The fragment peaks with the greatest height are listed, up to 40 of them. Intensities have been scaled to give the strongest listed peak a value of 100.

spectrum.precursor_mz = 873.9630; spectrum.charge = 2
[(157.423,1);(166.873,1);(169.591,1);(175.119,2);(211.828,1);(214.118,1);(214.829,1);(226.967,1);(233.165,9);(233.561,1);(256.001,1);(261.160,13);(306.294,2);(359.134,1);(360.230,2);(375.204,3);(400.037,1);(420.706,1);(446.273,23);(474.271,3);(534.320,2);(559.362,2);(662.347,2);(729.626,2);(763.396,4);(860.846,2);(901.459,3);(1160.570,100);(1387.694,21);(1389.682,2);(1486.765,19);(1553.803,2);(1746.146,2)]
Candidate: IFVGGLPYHTTDASLR
Assignment confidence: very high
PTMs: none
Elemental formula: C80H123N21O23
Calculated mass: 1745.9101 Da
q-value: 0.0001
Fragment assignments:
| m/z | ion |
|---|---|
| 175.119 | y1 |
| 446.273 | y4 |
| 662.347 | y6 |
| 763.396 | y7 |
| 1160.570 | y10 |
| 1387.694 | y13 |
| 1486.765 | y14 |
| 261.160 | b2 |
| 360.230 | b3 |
| 474.271 | b5 |
| 233.165 | a2 |
| 214.118 | VGG internal |

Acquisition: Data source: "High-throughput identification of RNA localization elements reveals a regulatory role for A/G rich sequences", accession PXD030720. Taxon: Mus musculus. Recorded for this sample: material: RNA pull-down eluate from differentiated neuronal cell lysate; extract: desthiobiotinylated RNA affinity purification. Enzyme used for proteolysis: trypsin. Acquisition was done on Q Exactive HF. Fragment m/z values are singly charged equivalents where a charge could be assigned, and as recorded otherwise.